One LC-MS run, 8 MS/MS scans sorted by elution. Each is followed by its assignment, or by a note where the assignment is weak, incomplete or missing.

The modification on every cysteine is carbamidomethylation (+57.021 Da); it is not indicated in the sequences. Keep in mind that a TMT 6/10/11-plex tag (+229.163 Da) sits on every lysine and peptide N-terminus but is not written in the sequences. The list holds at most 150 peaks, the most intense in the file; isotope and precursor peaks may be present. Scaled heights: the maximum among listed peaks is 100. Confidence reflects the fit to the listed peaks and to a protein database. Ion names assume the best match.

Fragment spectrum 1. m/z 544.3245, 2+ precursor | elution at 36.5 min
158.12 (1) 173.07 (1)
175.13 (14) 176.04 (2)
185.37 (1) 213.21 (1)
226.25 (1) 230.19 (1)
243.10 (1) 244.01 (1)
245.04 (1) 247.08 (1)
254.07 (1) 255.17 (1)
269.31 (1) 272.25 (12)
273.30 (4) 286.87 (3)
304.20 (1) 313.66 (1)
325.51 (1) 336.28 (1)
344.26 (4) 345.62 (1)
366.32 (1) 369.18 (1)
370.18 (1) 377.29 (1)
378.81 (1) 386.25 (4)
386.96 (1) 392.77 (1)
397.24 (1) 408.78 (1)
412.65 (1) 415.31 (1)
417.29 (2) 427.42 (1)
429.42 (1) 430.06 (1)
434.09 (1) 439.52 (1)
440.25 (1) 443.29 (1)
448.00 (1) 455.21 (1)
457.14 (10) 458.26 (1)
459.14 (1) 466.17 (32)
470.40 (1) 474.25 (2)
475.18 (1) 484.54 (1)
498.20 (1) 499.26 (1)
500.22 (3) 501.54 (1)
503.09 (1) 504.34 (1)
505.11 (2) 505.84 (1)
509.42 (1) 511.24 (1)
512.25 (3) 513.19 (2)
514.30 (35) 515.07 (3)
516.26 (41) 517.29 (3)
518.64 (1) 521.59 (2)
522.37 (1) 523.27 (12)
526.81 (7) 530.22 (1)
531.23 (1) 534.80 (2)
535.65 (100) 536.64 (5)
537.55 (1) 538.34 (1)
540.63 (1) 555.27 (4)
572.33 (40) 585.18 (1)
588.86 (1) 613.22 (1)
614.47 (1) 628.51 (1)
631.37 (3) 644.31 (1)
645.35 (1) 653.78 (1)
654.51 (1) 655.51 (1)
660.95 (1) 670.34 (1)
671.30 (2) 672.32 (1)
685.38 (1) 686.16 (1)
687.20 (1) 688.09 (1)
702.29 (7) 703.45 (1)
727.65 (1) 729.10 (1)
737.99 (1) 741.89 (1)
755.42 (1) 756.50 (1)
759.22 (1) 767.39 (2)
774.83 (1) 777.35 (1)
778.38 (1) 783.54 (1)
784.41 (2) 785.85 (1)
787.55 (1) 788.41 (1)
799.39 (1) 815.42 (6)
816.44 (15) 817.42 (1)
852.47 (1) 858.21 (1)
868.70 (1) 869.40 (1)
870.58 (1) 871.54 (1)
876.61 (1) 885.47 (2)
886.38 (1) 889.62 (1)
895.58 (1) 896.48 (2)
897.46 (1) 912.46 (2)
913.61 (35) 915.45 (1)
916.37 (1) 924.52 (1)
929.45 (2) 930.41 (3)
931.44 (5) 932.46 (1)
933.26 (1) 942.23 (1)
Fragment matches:
  535.65 parent-H2O^2
  516.26 y4
  572.33 b3
  913.61 b6
  175.13 y1
  457.14 b2
  702.29 y6
  386.25 b1
  555.27 b3-NH3
  517.29 y4+i
  631.37 y5
  784.41 b5
  458.26 b2+i
  703.45 y6+i
Best candidate: RADVIER [90%]
Bond coverage: 5 of 6
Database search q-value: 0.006
Measured neutral mass: 1086.634 Da

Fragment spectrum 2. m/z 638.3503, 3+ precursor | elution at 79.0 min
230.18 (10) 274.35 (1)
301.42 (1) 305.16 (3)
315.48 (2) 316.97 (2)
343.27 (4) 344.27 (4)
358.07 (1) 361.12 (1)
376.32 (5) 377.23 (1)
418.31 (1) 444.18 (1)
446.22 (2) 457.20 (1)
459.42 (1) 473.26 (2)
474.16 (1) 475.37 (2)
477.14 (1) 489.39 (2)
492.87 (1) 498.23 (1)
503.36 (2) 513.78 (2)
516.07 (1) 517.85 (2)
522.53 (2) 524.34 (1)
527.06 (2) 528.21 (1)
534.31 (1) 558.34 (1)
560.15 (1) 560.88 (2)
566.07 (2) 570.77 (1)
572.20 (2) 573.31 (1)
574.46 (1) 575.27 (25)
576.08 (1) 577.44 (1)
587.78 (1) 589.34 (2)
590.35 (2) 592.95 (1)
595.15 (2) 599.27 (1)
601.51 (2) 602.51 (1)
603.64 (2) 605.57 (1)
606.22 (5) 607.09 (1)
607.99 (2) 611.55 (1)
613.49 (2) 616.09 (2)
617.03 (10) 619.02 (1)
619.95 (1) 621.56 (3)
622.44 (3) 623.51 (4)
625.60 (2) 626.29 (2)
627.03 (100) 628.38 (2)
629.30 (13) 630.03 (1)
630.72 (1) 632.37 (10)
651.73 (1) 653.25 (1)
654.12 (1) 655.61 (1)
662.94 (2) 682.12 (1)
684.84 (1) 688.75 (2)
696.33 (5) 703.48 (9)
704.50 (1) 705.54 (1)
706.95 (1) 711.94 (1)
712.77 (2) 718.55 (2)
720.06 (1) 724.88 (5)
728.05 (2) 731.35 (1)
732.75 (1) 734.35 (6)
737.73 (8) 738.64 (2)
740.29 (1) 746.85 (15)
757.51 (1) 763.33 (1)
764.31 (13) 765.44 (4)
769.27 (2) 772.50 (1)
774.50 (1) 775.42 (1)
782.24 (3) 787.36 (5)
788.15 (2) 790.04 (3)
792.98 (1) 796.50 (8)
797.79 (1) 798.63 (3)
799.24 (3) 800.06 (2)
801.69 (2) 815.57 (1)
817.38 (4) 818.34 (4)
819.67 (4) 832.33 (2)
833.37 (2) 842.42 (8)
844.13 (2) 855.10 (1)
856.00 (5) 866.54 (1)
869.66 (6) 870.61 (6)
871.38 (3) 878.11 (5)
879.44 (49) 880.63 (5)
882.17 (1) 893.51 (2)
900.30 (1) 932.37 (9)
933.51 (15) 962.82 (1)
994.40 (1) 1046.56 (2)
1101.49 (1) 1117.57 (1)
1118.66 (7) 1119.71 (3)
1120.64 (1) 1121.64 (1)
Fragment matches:
  879.44 y7
  575.27 b7^2
  746.85 b10^2
  764.31 y6
  632.37 parent-H2O^3
  796.50 b11^2
  734.35 y11^2
  880.63 y7+i
  696.33 b9^2
  765.44 y6+i
  305.16 y2-NH3
  446.22 b2
  475.37 a3
Best candidate: SEGSSKDELTVFR [90%]
Bond coverage: 6 of 12
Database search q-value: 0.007
Measured neutral mass: 1912.029 Da

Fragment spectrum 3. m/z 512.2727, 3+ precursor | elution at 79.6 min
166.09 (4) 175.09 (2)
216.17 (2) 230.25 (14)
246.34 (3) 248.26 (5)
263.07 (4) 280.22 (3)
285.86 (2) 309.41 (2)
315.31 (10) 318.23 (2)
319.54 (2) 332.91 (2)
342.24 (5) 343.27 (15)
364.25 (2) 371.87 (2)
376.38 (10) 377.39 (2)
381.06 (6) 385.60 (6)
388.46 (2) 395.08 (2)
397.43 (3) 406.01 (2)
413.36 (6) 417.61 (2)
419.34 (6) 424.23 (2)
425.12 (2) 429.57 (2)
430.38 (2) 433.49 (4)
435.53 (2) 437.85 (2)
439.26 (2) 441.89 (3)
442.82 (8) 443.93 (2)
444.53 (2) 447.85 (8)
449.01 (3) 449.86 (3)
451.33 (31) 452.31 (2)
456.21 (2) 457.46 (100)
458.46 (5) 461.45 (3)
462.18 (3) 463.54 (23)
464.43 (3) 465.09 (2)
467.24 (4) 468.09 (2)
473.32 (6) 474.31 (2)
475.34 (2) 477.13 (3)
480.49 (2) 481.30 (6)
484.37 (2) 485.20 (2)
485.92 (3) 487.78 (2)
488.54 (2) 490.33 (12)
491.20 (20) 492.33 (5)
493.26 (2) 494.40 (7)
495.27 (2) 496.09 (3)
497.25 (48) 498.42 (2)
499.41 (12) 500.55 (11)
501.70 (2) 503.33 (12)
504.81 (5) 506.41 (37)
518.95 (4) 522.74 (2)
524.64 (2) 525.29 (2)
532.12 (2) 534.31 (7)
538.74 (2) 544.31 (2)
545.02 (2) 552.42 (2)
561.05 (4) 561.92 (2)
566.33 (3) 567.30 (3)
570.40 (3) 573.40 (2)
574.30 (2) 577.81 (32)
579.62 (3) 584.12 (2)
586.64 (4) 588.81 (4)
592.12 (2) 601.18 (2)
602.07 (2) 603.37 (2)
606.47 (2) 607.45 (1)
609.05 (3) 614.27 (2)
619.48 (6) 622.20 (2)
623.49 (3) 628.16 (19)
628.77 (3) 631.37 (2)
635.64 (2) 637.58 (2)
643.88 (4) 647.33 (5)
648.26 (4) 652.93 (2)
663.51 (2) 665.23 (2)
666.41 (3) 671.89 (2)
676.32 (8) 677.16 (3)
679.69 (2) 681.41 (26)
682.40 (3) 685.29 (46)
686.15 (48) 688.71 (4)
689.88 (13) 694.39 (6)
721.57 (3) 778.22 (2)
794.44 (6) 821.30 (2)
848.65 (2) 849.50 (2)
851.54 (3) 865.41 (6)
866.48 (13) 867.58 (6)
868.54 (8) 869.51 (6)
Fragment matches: nothing assigned
Best candidate: none found
Measured neutral mass: 1533.796 Da

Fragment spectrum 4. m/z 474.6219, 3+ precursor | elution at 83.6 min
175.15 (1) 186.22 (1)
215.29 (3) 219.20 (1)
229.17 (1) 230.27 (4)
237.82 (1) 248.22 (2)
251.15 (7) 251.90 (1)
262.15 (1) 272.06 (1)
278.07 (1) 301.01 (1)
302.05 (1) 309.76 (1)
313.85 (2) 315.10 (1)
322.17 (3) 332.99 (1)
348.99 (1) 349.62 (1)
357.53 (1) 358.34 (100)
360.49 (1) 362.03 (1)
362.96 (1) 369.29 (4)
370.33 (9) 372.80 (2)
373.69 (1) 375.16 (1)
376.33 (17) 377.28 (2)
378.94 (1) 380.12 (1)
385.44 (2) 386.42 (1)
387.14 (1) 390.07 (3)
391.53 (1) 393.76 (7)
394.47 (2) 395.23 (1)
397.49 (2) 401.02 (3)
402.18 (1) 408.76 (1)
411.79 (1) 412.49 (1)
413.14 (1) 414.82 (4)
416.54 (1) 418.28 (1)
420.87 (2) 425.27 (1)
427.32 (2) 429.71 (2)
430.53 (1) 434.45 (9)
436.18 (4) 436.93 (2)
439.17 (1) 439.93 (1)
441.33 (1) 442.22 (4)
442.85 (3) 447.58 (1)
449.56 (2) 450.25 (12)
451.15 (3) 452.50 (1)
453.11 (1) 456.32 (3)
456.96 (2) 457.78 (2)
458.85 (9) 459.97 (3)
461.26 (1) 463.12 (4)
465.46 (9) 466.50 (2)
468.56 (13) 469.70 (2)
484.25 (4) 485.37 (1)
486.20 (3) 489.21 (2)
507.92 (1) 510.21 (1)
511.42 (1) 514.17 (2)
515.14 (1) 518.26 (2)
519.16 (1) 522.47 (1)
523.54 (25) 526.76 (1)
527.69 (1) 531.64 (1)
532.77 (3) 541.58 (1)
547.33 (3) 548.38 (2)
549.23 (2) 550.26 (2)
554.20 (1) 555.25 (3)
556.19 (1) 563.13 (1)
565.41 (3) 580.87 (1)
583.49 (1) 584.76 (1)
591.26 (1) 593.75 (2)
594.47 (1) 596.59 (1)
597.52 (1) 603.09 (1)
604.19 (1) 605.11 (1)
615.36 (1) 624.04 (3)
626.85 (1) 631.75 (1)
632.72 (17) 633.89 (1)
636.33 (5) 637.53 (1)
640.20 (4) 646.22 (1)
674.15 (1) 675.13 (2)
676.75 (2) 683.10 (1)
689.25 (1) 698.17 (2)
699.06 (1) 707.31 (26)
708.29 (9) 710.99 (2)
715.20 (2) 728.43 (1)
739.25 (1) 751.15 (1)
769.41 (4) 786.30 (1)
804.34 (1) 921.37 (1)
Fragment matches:
  358.34 b4^2 or a1
  707.31 y4
  523.54 y2 or b7^2
  376.33 y1
  468.56 parent-H2O^3
  450.25 b6^2
  708.29 y4+i
  251.15 b2^2
  393.76 b5^2
  636.33 y3
  484.25 b2-NH3
  377.28 y1+i
  637.53 y3+i
  485.37 b2-NH3+i
Best candidate: RDVDALFK [85%]
Bond coverage: 5 of 7
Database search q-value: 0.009
Measured neutral mass: 1420.844 Da

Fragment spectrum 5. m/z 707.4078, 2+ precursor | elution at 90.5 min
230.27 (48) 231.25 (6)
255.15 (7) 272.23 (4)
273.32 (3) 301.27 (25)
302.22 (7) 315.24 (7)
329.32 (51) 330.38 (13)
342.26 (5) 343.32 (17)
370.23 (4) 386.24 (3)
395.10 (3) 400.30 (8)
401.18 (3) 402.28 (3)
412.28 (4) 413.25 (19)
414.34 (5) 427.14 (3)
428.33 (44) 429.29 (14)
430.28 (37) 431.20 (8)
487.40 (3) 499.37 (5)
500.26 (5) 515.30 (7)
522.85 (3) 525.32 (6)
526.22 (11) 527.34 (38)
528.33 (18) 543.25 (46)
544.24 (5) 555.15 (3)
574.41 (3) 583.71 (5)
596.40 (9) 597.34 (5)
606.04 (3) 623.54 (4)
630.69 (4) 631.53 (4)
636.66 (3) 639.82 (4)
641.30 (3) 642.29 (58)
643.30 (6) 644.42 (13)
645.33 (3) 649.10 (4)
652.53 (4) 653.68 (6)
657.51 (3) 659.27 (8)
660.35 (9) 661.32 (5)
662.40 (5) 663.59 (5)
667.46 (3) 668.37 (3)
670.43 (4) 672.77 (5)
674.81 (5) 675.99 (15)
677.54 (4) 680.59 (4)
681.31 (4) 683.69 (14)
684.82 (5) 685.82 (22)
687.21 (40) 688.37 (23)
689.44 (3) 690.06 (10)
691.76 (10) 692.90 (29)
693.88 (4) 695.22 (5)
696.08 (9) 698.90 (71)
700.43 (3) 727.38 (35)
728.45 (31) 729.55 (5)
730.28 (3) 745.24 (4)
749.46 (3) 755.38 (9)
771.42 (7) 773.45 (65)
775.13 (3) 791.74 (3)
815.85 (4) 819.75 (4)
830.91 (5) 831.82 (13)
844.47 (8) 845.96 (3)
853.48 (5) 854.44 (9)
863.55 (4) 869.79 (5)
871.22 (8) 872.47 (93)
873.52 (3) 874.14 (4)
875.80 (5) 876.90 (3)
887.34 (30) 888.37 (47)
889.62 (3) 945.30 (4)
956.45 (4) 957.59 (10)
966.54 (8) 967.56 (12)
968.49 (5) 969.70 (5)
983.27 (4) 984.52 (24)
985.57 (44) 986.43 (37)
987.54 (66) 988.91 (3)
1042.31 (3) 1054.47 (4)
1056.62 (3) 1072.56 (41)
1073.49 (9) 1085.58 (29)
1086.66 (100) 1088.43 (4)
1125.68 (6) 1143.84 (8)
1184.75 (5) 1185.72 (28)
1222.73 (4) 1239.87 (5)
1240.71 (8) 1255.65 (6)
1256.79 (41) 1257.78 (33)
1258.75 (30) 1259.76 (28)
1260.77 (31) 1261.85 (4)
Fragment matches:
  329.32 b1
  543.25 y5
  428.33 b2
  687.21 b4
  527.34 b3
  986.43 y9
  430.28 y4
  727.38 y7
  887.34 y8
  1085.58 y10
  301.27 a1
  984.52 b7
  688.37 b4+i
  413.25 y4-NH3
  429.29 b2+i
  526.22 y5-NH3
  431.20 y4+i
  871.22 b6
  400.30 a2
  966.54 b7-H2O
  525.32 y5-H2O
  414.34 y4-NH3+i
  544.24 y5+i
  853.48 b6-H2O
  499.37 a3
Best candidate: VVVCPSLPSAR [99%]
Bond coverage: 6 of 10
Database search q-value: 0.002
Measured neutral mass: 1412.801 Da

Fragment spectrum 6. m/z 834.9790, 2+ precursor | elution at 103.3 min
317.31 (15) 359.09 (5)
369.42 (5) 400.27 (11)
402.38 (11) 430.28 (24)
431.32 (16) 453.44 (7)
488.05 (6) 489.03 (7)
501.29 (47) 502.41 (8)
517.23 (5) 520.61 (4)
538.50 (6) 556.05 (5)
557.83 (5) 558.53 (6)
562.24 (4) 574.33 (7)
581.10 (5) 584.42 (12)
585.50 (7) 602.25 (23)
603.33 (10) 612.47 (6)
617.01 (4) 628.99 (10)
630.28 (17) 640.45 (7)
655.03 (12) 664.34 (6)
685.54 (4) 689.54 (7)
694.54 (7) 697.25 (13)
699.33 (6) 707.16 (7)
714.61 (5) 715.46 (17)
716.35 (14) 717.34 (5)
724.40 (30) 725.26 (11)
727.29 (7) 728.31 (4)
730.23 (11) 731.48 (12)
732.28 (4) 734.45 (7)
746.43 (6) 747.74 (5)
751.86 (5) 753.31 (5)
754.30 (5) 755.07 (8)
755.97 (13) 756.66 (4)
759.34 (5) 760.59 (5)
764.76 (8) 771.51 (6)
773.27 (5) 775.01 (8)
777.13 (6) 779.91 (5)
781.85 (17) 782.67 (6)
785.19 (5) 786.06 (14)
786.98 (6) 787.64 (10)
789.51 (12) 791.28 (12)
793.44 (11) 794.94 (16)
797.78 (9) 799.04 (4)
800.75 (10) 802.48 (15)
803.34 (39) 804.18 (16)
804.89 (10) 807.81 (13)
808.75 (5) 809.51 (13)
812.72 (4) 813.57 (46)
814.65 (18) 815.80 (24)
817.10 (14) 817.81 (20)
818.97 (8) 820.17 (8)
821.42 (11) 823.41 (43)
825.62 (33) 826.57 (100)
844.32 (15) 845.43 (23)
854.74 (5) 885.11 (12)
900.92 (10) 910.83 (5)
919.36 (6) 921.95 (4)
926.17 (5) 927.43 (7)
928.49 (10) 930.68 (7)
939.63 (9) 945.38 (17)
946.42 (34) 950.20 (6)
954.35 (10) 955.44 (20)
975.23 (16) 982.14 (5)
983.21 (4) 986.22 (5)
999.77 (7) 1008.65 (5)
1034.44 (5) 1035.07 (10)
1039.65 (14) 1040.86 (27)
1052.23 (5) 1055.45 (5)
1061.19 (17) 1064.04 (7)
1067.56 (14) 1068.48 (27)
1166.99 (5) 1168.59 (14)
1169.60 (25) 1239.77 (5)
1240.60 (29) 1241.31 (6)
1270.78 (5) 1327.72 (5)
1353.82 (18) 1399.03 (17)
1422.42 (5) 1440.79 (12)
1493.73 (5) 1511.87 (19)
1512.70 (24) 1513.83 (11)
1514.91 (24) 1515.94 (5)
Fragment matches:
  501.29 b3
  724.40 y7
  430.28 b2
  602.25 b4
  715.46 b5
  317.31 b1
  1168.59 y11
  1067.56 y10
  584.42 b4-H2O
  725.26 y7+i
  402.38 a2
  400.27 y4
  954.35 y9
  603.33 b4+i
  502.41 b3+i
  927.43 b7-H2O
  574.33 a4
Best candidate: SLATLETPNLGAPR [95%]
Bond coverage: 7 of 13
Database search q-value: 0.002
Measured neutral mass: 1667.943 Da

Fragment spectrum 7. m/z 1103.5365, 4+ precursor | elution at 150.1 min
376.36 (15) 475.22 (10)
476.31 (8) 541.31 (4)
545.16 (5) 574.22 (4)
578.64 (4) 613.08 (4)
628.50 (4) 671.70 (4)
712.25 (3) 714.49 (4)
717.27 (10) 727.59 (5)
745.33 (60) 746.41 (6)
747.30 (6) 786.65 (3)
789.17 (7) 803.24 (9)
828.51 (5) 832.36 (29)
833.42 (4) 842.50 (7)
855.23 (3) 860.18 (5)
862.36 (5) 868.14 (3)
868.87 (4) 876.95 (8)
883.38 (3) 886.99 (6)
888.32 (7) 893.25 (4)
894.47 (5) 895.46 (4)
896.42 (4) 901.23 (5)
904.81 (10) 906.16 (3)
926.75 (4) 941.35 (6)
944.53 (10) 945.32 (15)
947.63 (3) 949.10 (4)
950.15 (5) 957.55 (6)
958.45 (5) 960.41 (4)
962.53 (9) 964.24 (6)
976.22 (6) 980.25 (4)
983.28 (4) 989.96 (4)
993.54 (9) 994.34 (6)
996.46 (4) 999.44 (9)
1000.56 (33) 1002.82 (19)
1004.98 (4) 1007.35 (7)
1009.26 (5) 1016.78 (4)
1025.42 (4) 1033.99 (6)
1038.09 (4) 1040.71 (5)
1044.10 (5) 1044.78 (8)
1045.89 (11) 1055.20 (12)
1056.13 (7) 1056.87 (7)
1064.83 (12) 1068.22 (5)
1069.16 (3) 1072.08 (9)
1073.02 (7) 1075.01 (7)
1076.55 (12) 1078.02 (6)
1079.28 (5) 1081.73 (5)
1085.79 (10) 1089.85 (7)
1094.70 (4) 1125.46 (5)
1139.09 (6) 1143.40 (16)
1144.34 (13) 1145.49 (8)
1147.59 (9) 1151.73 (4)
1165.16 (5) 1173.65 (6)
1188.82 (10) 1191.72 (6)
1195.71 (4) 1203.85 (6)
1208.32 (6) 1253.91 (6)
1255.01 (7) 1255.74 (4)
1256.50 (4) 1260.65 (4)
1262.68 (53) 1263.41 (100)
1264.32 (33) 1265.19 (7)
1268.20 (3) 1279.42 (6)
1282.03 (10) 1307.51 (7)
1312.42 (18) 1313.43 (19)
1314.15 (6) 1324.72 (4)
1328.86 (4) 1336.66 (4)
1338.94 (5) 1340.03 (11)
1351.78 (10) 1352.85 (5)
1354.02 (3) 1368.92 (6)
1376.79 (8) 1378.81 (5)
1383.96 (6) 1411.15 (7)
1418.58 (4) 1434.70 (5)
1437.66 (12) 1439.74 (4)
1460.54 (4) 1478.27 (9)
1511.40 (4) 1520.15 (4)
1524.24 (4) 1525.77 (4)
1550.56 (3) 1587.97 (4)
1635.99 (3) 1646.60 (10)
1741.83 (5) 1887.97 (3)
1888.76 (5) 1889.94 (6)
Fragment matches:
  745.33 b5
  1262.68 y20^2
  1000.56 b8
  832.36 b6
  1312.42 y21^2
  376.36 y1
  717.27 a5
  475.22 y2
  1351.78 y9
  944.53 b17^2
  746.41 b5+i
  545.16 b3
  862.36 y5
  1352.85 y9+i
  833.42 b6+i
Best candidate: EGETVSPAPSASDSDEVPENATFETLGLCSELCQVVK [90%]
Bond coverage: 10 of 36
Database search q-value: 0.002
Measured neutral mass: 4410.117 Da

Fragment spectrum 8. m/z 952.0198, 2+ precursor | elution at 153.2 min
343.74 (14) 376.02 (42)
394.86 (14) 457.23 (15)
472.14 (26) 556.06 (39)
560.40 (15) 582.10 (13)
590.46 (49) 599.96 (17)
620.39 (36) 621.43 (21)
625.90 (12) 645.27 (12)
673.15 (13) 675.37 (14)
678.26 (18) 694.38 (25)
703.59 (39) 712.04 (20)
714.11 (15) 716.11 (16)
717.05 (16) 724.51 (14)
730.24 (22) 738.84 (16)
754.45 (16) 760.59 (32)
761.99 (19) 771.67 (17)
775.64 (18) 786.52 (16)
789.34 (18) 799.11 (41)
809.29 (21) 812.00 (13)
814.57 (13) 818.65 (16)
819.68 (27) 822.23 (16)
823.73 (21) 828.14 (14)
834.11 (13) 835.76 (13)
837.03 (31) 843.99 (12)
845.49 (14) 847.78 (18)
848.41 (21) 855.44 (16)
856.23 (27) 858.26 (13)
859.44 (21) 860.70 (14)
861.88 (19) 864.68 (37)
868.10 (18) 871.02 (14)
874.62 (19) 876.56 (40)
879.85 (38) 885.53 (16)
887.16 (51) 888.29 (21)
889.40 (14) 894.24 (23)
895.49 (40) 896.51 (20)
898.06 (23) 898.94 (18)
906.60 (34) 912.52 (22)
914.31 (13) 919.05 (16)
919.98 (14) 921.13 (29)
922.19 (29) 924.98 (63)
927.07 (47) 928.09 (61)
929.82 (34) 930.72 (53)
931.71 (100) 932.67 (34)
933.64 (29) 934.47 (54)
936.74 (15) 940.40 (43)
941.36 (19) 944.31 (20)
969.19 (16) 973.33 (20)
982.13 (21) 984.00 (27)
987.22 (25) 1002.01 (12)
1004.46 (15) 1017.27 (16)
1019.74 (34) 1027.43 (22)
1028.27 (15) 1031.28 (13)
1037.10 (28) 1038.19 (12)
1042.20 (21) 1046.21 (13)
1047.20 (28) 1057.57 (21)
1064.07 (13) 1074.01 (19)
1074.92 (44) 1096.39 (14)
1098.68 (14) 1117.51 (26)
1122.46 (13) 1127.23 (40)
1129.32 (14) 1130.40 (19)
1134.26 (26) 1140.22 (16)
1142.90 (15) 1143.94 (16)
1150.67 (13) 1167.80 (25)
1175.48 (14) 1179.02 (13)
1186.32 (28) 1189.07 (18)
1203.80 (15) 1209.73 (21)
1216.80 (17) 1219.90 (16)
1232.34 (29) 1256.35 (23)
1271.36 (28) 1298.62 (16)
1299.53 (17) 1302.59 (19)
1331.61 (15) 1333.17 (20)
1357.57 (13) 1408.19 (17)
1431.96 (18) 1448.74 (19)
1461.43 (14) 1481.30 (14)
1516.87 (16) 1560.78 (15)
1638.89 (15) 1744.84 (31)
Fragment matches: nothing assigned
Best candidate: no peptide assigned
Measured neutral mass: 1902.025 Da

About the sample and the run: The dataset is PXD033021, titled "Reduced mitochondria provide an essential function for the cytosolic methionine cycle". Sampled organism(s): Paratrimastix pyriformis. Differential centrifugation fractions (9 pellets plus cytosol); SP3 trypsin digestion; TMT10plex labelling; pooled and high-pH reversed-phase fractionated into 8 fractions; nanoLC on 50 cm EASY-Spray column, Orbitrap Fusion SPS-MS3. Recorded for this sample: material: cells; tmt channels: differential centrifugation subcellular fractions (LOPIT). Cleaved with trypsin. The fragmentation method was CID, and the measurements were made on Orbitrap Fusion. Fragment tolerance: 0.5 m/z.